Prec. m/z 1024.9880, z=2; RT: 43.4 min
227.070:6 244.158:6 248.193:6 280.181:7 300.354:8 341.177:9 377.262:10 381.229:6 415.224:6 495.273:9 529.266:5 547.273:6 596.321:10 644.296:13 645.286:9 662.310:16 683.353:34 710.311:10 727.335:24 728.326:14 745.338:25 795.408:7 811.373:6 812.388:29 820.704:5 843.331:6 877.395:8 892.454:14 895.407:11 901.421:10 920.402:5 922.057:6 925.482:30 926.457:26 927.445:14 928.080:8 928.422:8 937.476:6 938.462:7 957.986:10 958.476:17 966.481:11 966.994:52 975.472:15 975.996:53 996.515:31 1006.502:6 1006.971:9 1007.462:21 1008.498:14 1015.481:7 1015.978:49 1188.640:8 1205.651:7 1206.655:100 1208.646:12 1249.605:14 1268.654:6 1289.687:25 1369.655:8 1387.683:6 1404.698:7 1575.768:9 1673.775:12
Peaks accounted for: 227.070: b2-17, 280.181: y2, 381.229: y3, 415.224: b4-18, 495.273: y4, 529.266: b5-18, 547.273: b5, 596.321: y5, 644.296: b6-18, 645.286: b6-17, 662.310: b6, 683.353: y6, 727.335: b13(2+), 745.338: b7-98, 812.388: y7, 843.331: b7, 925.482: y8, 975.996: parent-98(2+), 996.515: y9, 1015.978: parent-18(2+), 1188.640: y11-18, 1206.655: y11, 1268.654: b12-98, 1289.687: y12-98, 1369.655: y12-18, 1387.683: y12, 1404.698: y13-98, 1575.768: y15-98, 1673.775: y15
Interpretation: ENK[+4.0251]GNDT[+79.9663]PLALESTNTEK[+4.0251]
Posterior probability: 99%
Error: +3.1 ppm; Explained intensity: 58%; Bond coverage: 12 of 17; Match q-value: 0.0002; Protein match: E3 ubiquitin-protein ligase HUWE1 (HUWE1, Q7Z6Z7); Protein positions: 1716-1733; Species: Homo sapiens; Residues the ladder does not order: E1-K3, G4-N5, P8-L9, E17-K18

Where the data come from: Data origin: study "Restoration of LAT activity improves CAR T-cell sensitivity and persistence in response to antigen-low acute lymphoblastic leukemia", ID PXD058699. The sample was obtained from Homo sapiens. Cleaved with trypsin. Spectra were recorded on Q Exactive HF-X using HCD fragmentation.